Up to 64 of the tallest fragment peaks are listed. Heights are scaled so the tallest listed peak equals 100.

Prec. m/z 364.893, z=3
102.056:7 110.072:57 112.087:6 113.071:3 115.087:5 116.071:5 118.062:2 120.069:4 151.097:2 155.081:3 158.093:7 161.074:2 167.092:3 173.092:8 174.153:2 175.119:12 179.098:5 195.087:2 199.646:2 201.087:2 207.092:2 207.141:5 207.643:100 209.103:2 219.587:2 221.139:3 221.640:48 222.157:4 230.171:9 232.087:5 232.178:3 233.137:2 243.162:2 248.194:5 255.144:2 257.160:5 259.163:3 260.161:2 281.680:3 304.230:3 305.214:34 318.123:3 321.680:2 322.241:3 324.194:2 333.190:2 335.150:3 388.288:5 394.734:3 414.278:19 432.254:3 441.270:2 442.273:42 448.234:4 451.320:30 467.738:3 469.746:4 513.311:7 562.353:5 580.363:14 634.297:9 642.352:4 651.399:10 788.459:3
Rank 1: TAIRAEK(+304.21), moderate
Observed mass: 1091.657 Da
Fragment assignments:
- 451.320: y1 +K(+304.21)
- 580.363: y2 +E
- 651.399: y3 +A
- 173.092: b2 +TA
- 442.273: b4 +IR
- 221.640: b4(2+)
- 513.311: b5 +A
- 257.160: b5(2+)
- 642.352: b6 +E
- 321.680: b6(2+)
- 562.353: y2-18
- 281.680: y2-18(2+)
- 155.081: b2-18
- 414.278: a4
- 102.056: immonium E
- 112.087: immonium R-17
- 305.214: whole tag

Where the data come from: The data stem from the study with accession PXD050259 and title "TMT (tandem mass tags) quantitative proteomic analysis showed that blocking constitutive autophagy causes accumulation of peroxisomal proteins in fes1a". Sample: Arabidopsis thaliana. The sample: material: seedlings; medium: MS solid medium. Cleavage enzyme: trypsin. Instrument: Q Exactive HF, HCD.